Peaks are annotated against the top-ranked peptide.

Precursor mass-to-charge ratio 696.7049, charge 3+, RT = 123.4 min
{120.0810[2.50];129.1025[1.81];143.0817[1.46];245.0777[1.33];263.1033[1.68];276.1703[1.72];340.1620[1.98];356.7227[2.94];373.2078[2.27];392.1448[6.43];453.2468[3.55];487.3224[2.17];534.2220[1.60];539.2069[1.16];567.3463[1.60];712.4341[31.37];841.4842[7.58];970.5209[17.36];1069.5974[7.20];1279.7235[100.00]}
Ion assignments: 487.3224 [y4], 712.4341 [y6], 356.7227 [y6++], 841.4842 [y7], 970.5209 [y8], 1069.5974 [y9], 1279.7235 [y11], 143.0817 [b1], 534.2220 [b4], 129.1025 [y1-H2O], 245.0777 [int DE], 263.1033 [int FD], 276.1703 [int FK], 340.1620 [int PQN], 392.1448 [int FDE], 453.2468 [int PQNL], 120.0810 [imm. F]
Best hit: [+43.0058]-VFDEFKPLVEEPQNLIK
Assignment confidence: 85%
Modifications: carbamylation on the N-terminus | Chemical formula: C97H150N22O29 | Theoretical neutral mass: 2087.0939 Da | Mass error: -0.5 ppm | Share of listed intensity explained: 97% | Cleavages seen: 8 of 16 | Organism: Homo sapiens | Observed mass: 2087.093 Da | Stretches of unproven order: F2-E4, F5-K6, P7-L8, P12-Q13, N14-K17

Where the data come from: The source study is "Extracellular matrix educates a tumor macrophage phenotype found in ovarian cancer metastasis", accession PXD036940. The biological material was derived from Homo sapiens. Experimental condition: clinical group: ovarian cancer metastasis; extract: ECM enrichment, urea solubilization, trypsin digest. enzyme=trypsin. Data acquired on Q Exactive.